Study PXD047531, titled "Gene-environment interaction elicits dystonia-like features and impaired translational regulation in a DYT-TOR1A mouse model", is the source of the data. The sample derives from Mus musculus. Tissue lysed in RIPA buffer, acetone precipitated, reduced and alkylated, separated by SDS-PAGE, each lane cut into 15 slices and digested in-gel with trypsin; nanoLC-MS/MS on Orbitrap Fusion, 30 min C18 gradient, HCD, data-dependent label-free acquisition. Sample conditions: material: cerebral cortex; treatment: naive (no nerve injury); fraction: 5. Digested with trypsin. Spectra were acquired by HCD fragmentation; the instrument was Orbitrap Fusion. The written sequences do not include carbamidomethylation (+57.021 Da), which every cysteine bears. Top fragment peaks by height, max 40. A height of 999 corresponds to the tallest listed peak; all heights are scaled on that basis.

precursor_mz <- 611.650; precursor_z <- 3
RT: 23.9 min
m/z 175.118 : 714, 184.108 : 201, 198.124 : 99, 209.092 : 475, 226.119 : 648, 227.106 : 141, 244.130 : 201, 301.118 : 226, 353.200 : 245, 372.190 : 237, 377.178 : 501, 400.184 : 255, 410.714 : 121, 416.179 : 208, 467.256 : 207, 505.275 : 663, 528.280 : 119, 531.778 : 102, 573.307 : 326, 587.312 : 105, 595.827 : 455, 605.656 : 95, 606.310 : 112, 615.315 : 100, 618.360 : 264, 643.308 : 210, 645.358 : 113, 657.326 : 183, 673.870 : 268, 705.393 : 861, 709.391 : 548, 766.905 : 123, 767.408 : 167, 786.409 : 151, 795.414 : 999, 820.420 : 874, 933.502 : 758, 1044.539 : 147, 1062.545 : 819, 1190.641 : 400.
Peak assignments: {"y1": 175.118, "y3": 377.178, "y4": 505.275, "y5": 618.360, "y6": 705.393, "y6++": 353.200, "y7": 820.420, "y7++": 410.714, "y8": 933.502, "y8++": 467.256, "y9": 1062.545, "y9++": 531.778, "y10": 1190.641, "y10++": 595.827, "y11++": 645.358, "y12++": 673.870, "y13++": 709.391, "y14++": 766.905, "y15++": 795.414, "y16+++": 573.307, "b2": 244.130, "b4": 416.179, "b7": 643.308, "y9-H2O": 1044.539, "y10-NH3++": 587.312, "y15-H2O++": 786.409, "b2-H2O": 226.119, "b2-NH3": 227.106, "a7": 615.315, "parent-H2O+++": 605.656, "GDAG internal": 301.118, "KGDA internal": 372.190, "y14++ M+1": 767.408}
Best match: DKGDAGVKELDSLKSDR (firm)
Elemental formula: C75H129N23O30; Calculated monoisotopic mass: 1831.9276 Da; Share of listed intensity explained: 89%; Bonds covered: 15 of 16; Source protein: D-beta-hydroxybutyrate dehydrogenase, mitochondrial (Bdh1, Q80XN0); Species: Mus musculus; Measured neutral mass: 1831.928 Da